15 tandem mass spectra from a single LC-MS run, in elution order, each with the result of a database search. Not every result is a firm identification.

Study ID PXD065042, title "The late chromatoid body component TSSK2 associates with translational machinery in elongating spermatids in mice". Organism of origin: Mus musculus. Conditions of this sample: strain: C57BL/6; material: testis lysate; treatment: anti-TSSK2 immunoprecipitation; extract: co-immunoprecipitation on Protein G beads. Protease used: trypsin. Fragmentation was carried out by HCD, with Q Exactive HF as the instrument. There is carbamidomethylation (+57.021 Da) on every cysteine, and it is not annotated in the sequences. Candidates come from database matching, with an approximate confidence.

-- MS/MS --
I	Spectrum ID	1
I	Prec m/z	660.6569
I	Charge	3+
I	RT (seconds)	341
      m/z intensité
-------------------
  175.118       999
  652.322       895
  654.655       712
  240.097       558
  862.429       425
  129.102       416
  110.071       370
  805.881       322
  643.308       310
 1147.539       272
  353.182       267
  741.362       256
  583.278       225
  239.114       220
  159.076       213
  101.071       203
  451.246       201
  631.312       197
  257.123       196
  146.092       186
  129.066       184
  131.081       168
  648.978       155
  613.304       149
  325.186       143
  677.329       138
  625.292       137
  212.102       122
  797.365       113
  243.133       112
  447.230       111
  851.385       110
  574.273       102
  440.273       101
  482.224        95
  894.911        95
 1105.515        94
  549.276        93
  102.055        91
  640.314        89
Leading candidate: QQLEQQQRENEEHKR, firm, 99%
Mass error: -4.1 ppm
Backbone bonds with an ion: 8 of 14
Peak assignments: 101.071: a1 | 102.055: imm E | 110.071: imm H | 175.118: y1 | 239.114: b2-H2O | 240.097: b2-NH3 | 243.133: internal LE | 257.123: b2 | 353.182: b3-NH3 | 440.273: y3 | 482.224: b4-NH3 | 549.276: y8^2 | 613.304: y9^2 | 654.655: precursor-H2O^3 | 677.329: y10^2 | 741.362: y11^2 | 797.365: y12-NH3^2 | 805.881: y12^2 | 862.429: y13^2 | 894.911: b14-NH3^2

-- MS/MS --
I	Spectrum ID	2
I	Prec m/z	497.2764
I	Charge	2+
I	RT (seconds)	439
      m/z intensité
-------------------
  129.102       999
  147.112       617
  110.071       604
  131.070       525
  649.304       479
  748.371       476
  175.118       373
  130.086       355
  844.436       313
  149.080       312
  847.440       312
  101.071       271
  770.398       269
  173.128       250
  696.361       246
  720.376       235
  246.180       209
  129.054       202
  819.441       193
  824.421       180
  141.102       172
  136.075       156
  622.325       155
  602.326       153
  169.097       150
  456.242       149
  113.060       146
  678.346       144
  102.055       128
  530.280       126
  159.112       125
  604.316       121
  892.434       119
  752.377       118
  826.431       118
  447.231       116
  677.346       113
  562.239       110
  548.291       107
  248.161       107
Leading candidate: SRYNQVVK, good, 90%
Mass error: -2.1 ppm
Backbone bonds with an ion: 3 of 7
Peak assignments: 101.071: imm Q | 129.102: y1-H2O | 130.086: y1-NH3 | 136.075: imm Y | 147.112: y1 | 246.180: y2 | 649.304: b5 | 720.376: a6 | 748.371: b6 | 819.441: a7 | 847.440: b7

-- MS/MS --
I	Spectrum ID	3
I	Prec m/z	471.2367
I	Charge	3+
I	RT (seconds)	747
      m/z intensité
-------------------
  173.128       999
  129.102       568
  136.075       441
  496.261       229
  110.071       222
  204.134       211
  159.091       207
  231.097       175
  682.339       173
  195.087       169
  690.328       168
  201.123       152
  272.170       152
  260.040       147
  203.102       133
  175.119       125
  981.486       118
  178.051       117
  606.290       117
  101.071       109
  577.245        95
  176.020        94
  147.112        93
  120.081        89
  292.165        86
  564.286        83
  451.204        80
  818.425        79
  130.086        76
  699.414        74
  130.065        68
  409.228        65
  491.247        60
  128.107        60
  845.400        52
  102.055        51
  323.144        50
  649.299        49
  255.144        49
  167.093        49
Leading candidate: TVTEYKIEEDGK, firm, 99%
Mass error: +0.3 ppm
Backbone bonds with an ion: 7 of 11
Peak assignments: 102.055: imm E | 129.102: y1-H2O | 130.086: y1-NH3 | 136.075: imm Y | 147.112: y1 | 173.128: a2 | 201.123: b2 | 203.102: internal TE-CO | 204.134: y2 | 231.097: internal TE | 292.165: internal YK | 409.228: b7-H2O^2 | 491.247: y8^2 | 577.245: y5 | 606.290: y10^2 | 690.328: y6 | 818.425: y7 | 981.486: y8

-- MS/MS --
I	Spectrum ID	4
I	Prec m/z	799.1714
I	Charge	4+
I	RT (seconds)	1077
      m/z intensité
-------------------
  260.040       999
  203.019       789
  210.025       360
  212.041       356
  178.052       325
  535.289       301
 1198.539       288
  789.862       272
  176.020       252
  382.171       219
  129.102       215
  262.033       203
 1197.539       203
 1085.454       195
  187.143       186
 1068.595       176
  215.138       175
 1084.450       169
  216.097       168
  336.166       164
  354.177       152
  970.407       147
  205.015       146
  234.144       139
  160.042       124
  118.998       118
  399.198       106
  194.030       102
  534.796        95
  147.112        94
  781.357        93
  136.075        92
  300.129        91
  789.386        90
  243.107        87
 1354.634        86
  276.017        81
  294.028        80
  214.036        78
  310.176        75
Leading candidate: ITNTSAQITGQRPAPASSATATPVHSIPQYK, tentative, 60%; or none of these, tentative, 40%
Peak assignments: 129.102: y1-H2O | 136.075: imm Y | 147.112: y1 | 187.143: a2 | 215.138: b2 | 310.176: y2 | 534.796: y9^2 | 535.289: y4 | 1068.595: y9

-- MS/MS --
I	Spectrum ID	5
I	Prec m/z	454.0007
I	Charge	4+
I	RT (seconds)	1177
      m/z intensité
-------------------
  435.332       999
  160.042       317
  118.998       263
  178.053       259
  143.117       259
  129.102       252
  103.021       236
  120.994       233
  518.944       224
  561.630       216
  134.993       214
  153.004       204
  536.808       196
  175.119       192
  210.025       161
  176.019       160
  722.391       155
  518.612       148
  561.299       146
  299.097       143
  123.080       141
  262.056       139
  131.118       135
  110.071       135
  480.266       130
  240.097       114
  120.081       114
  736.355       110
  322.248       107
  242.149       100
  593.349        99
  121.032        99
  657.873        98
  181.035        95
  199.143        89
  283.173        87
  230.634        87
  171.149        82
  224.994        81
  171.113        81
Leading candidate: IQQEEILKLEEERR, good, 90%
Mass error: -0.2 ppm
Backbone bonds with an ion: 8 of 13
Peak assignments: 175.119: y1 | 230.634: y3^2 | 242.149: b2 | 480.266: y7^2 | 536.808: y8^2 | 593.349: y9^2 | 657.873: y10^2 | 722.391: y11^2

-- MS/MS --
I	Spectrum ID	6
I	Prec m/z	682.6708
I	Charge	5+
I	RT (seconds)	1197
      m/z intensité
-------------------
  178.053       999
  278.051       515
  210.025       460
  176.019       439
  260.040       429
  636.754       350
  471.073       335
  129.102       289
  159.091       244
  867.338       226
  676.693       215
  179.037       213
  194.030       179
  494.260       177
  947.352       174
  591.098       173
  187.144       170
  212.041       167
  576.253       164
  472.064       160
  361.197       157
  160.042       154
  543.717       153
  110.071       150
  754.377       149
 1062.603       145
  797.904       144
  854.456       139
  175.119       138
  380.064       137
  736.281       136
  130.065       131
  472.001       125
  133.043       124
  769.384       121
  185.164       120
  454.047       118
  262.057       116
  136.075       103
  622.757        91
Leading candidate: HQSQCKDSDWPFCSDDDWNHKCPSGCR, good, 90%
Mass error: -0.4 ppm
Backbone bonds with an ion: 7 of 26
Peak assignments: 110.071: imm H | 133.043: imm C(cam) | 159.091: imm W | 175.119: y1 | 543.717: b9^2 | 576.253: y5 | 636.754: b10^2 | 736.281: y6 | 867.338: y14^2 | 947.352: y15^2

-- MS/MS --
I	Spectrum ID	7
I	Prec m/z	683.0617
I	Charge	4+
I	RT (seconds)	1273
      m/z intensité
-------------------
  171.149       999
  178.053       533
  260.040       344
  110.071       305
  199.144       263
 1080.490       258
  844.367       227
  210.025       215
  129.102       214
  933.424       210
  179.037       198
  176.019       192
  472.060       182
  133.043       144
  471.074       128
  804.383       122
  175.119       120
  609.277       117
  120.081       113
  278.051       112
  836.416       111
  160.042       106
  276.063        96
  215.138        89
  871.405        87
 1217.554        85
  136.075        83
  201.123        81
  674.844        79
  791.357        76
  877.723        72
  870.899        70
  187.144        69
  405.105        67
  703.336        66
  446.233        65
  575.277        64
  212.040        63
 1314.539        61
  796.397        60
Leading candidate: VVCDENGSKGYGFVHFETQEAAER, good, 90%
Mass error: -0.4 ppm
Backbone bonds with an ion: 10 of 23
Peak assignments: 110.071: imm H | 120.081: imm F | 133.043: imm C(cam) | 136.075: imm Y | 171.149: a2 | 175.119: y1 | 199.144: b2 | 276.063: internal CD | 405.105: internal CDE | 446.233: y4 | 575.277: y5 | 609.277: y10^2 | 703.336: y6 | 804.383: y7 | 844.367: y22^3 | 870.899: y15^2 | 871.405: y15^2+i | 933.424: y8 | 1080.490: y9 | 1217.554: y10

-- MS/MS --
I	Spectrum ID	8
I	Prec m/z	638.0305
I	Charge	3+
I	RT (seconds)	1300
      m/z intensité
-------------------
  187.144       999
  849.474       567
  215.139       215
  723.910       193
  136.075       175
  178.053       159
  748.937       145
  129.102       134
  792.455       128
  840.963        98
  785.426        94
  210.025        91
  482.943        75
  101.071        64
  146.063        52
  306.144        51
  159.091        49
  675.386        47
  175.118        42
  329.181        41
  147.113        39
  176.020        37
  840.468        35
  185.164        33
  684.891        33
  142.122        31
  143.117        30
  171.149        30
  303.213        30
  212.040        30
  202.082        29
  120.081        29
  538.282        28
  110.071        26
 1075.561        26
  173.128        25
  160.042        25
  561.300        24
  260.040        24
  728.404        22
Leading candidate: TINSPLRPNQVIRFEK, good, 90%
Mass error: +0.3 ppm
Backbone bonds with an ion: 5 of 15
Peak assignments: 101.071: imm Q | 120.081: imm F | 129.102: y1-H2O | 147.113: y1 | 187.144: a2 | 202.082: internal NS | 215.139: b2 | 329.181: b3 | 561.300: b10^2 | 675.386: y5-NH3 | 748.937: y12^2 | 792.455: y13^2 | 840.468: y14-H2O^2 | 840.963: y14-NH3^2 | 849.474: y14^2

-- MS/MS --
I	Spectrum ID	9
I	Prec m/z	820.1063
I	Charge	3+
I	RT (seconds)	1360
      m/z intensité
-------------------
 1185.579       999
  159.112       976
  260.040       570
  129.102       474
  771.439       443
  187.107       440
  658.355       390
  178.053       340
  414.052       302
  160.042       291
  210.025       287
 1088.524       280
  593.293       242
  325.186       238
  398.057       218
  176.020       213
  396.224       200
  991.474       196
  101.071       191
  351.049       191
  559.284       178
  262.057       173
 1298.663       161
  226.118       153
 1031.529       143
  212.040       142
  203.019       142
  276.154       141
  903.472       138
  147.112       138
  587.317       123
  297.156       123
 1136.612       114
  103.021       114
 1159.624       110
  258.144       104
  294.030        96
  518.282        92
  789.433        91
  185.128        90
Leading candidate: SVEDAEIKTNVLKQNSALLEEK, good, 90%
Mass error: +0.3 ppm
Backbone bonds with an ion: 8 of 21
Peak assignments: 101.071: imm Q | 129.102: y1-H2O | 147.112: y1 | 159.112: a2 | 187.107: b2 | 258.144: y2-H2O | 276.154: y2 | 518.282: y4 | 789.433: y7 | 903.472: y8 | 1031.529: y9 | 1136.612: y20^2 | 1159.624: y10

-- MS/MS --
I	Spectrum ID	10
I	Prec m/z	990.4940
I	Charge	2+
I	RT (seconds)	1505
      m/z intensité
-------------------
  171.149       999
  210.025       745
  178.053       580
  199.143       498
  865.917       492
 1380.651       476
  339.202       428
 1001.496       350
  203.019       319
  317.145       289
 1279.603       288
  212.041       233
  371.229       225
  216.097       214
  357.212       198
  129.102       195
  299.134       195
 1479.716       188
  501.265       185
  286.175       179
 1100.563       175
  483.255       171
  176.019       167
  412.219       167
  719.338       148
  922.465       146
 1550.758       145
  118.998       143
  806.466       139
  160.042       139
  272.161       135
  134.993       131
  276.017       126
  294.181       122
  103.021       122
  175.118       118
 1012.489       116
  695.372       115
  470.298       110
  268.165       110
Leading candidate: TNTLAVTGGEDDKAFVWR, good, 90%
Mass error: -0.7 ppm
Backbone bonds with an ion: 8 of 17
Peak assignments: 175.118: y1 | 216.097: b2 | 268.165: internal TLA-H2O | 272.161: internal AVT | 286.175: internal TLA | 299.134: b3-H2O | 317.145: b3 | 412.219: b4-H2O | 483.255: b5-H2O | 501.265: b5 | 806.466: y6 | 1279.603: y11 | 1380.651: y12 | 1479.716: y13 | 1550.758: y14

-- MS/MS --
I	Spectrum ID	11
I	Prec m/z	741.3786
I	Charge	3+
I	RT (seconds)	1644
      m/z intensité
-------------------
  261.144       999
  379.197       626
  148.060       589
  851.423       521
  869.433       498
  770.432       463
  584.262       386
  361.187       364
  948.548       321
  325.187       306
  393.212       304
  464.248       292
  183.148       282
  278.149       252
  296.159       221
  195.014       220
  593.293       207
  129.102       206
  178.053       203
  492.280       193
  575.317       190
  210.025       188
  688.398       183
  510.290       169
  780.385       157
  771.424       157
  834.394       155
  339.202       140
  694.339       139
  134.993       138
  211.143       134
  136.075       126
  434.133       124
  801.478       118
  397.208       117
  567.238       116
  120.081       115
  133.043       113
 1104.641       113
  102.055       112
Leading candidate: QPIAAETSAPINSGDPPTTILE, tentative, 60%; or none of these, tentative, 40%
Peak assignments: 102.055: imm E | 148.060: y1 | 183.148: internal PI-CO | 211.143: internal PI | 261.144: y2 | 278.149: internal PPT-H2O | 296.159: internal PPT | 325.187: internal PIN | 339.202: b3 | 393.212: b4-NH3 | 397.208: internal PPTT | 464.248: b5-NH3 | 510.290: internal PPTTI | 584.262: internal PINSGD | 593.293: b6-NH3 | 694.339: b7-NH3 | 770.432: y7 | 780.385: b8-H2O | 851.423: b9-H2O | 869.433: b9

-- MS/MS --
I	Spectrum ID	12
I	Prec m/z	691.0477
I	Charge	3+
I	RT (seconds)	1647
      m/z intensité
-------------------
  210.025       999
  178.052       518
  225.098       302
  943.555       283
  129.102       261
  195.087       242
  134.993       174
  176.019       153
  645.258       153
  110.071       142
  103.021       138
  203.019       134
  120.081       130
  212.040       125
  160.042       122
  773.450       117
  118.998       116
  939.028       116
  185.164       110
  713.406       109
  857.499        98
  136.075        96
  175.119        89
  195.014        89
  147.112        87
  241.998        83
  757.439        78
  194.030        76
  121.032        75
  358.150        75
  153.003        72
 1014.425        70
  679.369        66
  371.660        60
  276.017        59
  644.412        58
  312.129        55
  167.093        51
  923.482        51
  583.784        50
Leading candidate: GHYTVGKESIDLVLDRIR, tentative, 60%; or none of these, tentative, 40%
Peak assignments: 110.071: imm H | 136.075: imm Y | 167.093: a2 | 175.119: y1 | 195.087: b2 | 358.150: b3 | 757.439: y13^2 | 857.499: y15^2 | 939.028: y16^2
Probably mixed in: SHSFADPASNLGLEDIIRK, 3+, precursor 690.69. Ions: 147.112: y1 | 225.098: b2 | 312.129: b3 | 644.412: y5 | 645.258: b6 | 773.450: y6 | 943.555: y8 | 1014.425: b10

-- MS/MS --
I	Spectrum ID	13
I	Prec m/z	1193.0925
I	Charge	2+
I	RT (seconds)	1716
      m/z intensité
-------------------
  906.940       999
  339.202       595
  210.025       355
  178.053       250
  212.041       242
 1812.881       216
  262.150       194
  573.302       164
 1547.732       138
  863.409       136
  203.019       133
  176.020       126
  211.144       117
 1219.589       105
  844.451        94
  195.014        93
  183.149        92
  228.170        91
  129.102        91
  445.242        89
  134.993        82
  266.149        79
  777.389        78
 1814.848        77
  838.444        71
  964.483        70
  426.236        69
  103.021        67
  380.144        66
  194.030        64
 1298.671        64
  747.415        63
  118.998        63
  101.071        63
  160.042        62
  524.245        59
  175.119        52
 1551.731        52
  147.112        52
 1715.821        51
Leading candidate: FSPLQPPAPSGSPSATPLEFDSR, good, 90%
Mass error: +2.3 ppm
Backbone bonds with an ion: 8 of 22
Peak assignments: 101.071: imm Q | 175.119: y1 | 183.149: internal PL-CO | 211.144: internal PL | 262.150: y2 | 266.149: internal PPA | 339.202: internal PLQ | 426.236: internal SPLQ | 445.242: b4 | 524.245: y4 | 573.302: b5 | 838.444: b8 | 906.940: y18^2 | 1219.589: y11 | 1547.732: y15 | 1715.821: y17 | 1812.881: y18

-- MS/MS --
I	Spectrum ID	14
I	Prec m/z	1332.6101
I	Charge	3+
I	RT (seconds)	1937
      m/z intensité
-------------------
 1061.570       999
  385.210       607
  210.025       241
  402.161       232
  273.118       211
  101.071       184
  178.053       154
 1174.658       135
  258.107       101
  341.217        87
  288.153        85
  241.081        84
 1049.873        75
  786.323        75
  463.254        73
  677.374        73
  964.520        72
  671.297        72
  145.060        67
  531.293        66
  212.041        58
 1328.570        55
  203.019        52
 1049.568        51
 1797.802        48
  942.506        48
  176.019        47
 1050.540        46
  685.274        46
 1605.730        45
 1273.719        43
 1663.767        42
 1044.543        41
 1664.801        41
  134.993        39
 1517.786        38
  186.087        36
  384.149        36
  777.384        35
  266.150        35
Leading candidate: SGQEPTADGQDEAGGEGGHFGLYAFEDVLPPRPTQPPAT, good, 90%
Mass error: -4.0 ppm
Backbone bonds with an ion: 12 of 38
Peak assignments: 101.071: imm Q | 145.060: b2 | 186.087: internal GQ | 258.107: internal QE | 266.150: internal PPA | 273.118: b3 | 288.153: y3 | 384.149: b4-H2O | 385.210: y4 | 402.161: b4 | 531.293: y10^2 | 671.297: b7 | 677.374: internal PPRPTQ | 786.323: b8 | 964.520: y9 | 1044.543: y10-NH3 | 1061.570: y10 | 1174.658: y11 | 1273.719: y12 | 1517.786: y14 | 1797.802: b35-NH3^2

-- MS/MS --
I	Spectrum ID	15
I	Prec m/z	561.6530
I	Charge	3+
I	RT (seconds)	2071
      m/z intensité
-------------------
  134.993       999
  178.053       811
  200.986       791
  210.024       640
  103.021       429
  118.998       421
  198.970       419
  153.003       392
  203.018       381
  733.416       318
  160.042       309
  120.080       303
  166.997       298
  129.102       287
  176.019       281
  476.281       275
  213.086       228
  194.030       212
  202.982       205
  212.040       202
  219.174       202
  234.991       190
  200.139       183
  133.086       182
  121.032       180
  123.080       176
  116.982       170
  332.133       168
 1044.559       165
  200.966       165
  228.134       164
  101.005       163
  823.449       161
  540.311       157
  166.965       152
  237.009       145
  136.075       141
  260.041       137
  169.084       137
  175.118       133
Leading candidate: NLAQLVPDVGSITSLR, good, 90%
Mass error: +0.5 ppm
Backbone bonds with an ion: 6 of 15
Peak assignments: 175.118: y1 | 200.139: a2 | 228.134: b2 | 476.281: y4 | 540.311: b5 | 733.416: y7 | 1044.559: y10